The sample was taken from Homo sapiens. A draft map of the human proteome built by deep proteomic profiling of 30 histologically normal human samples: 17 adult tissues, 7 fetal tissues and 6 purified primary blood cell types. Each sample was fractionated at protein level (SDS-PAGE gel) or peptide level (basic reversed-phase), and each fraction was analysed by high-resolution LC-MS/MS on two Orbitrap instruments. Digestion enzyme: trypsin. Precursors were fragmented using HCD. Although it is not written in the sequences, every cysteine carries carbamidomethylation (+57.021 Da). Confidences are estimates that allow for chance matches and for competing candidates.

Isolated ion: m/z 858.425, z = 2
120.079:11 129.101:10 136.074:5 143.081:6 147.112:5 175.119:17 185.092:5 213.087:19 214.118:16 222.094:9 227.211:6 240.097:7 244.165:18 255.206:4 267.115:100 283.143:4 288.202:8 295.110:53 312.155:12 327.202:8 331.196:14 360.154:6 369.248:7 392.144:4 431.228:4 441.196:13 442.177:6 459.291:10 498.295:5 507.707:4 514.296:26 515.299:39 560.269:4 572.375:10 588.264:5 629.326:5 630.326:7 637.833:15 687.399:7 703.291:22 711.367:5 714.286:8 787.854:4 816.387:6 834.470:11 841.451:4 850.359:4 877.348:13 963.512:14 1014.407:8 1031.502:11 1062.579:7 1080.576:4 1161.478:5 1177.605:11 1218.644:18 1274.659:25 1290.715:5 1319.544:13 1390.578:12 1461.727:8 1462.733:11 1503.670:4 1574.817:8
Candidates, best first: {"MYFPDVEFDIKSPK": "99%"}
Matched intensity: 57% | Organism: Homo sapiens
Peak annotations:
120.08,immonium F
129.10,y1-18
136.07,immonium Y
147.11,y1
185.09,internal SP
213.09,internal PD
244.17,y2
267.12,a2
295.11,b2
312.16,internal PDV
331.20,y3
360.15,internal FPD
392.14,internal EFD
441.20,internal PDVE
442.18,b3
459.29,y4
572.38,y5
588.26,internal PDVEF
629.33,y11-17^2+
637.83,y11^2+
687.40,y6
703.29,internal PDVEFD
711.37,y12^2+
834.47,y7
963.51,y8
1062.58,y9
1177.61,y10
1274.66,y11